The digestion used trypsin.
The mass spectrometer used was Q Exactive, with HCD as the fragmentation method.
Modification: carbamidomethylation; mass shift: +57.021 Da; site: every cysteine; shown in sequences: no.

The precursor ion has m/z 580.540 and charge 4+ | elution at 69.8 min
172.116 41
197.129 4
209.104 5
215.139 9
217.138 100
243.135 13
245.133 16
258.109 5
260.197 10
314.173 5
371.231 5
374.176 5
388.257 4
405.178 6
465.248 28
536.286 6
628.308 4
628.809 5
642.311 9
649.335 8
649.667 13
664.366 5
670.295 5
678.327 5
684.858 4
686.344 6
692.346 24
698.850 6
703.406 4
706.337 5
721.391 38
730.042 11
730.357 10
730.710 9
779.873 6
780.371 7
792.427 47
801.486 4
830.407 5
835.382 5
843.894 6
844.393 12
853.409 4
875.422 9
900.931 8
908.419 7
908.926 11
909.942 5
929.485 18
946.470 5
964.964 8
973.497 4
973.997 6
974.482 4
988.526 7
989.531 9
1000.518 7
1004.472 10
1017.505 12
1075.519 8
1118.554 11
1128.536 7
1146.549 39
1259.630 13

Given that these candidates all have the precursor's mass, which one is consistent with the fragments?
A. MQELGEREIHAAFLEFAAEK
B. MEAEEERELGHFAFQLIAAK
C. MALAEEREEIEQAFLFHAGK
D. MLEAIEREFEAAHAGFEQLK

The answer is MLEAIEREFEAAHAGFEQLK, option D.

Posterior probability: 99%
Identified fragments: 209.104: internal AH; 215.139: internal LE-CO; 217.138: a2; 243.135: internal LE; 245.133: b2; 258.109: internal EQ; 260.197: y2; 314.173: internal LEA; 371.231: y3-NH3; 374.176: b3; 388.257: y3; 405.178: internal FEQ; 465.248: y8++; 536.286: y10++; 649.335: y17+++; 649.667: y17+++ isotope; 664.366: y5; 692.346: y18+++; 721.391: y6; 730.042: y19+++; 792.427: y7; 929.485: y8; 973.497: y17++; 973.997: y17++ isotope; 1000.518: y9